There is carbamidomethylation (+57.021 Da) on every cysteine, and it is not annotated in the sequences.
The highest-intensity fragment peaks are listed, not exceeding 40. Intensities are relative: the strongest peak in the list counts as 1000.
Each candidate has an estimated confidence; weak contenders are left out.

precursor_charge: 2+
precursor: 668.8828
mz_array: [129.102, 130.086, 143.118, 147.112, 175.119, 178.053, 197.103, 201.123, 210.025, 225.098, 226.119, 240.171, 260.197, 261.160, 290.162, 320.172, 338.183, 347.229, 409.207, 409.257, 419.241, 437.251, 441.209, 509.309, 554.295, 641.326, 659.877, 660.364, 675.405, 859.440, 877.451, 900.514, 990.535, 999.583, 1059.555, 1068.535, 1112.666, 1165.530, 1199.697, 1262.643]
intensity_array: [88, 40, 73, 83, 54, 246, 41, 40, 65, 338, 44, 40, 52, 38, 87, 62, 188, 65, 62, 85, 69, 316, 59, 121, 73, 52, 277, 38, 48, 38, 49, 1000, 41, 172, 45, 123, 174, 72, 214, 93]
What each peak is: 147.112 y1 +K, 260.197 y2 +L, 347.229 y3 +S, 675.405 y6 +SQI, 900.514 y8 +PQ, 999.583 y9 +V, 1112.666 y10 +L, 1199.697 y11 +S, 225.098 b2 +HS, 338.183 b3 +L, 437.251 b4 +V, 877.451 b8, 990.535 b9 +I, 129.102 y1-H2O, 130.086 y1-NH3, 320.172 b3-H2O, 419.241 b4-H2O, 859.440 b8-H2O, 1059.555 b10-H2O, 197.103 a2, 409.257 a4, 659.877 parent-H2O++, 660.364 parent-NH3++, 201.123 internal-SL, 226.119 internal-PQ, 441.209 internal-PQSQ, 554.295 internal-PQSQI, 641.326 internal-PQSQIS
Possible peptides: {"HSLVPQSQISLK": 0.99}
Elemental formula: C59H101N17O18; Calculated mass: 1335.7510 Da; Mass error: -0.0 ppm; Matched intensity: 78%; Backbone bonds with an ion: 9 of 11; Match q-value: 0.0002; Source protein: Caprin-2 (Caprin2, Q05A80); Position in protein: 465-476; Observed mass: 1335.751 Da

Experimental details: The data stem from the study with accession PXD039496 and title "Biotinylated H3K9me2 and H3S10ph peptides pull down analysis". Taxonomy: Mus musculus. Conditions of this sample: strain: EGFP-SSC cell line; material: spermatogonial stem cell lysate; treatment: H3S10ph peptide bait; time: 48 h differentiation co-culture; extract: biotin-streptavidin peptide pull-down, on-bead digest. enzyme=trypsin. The instrument was Orbitrap Fusion Lumos. Processing: isotope clusters collapsed and converted to charge 1; other peaks left as measured.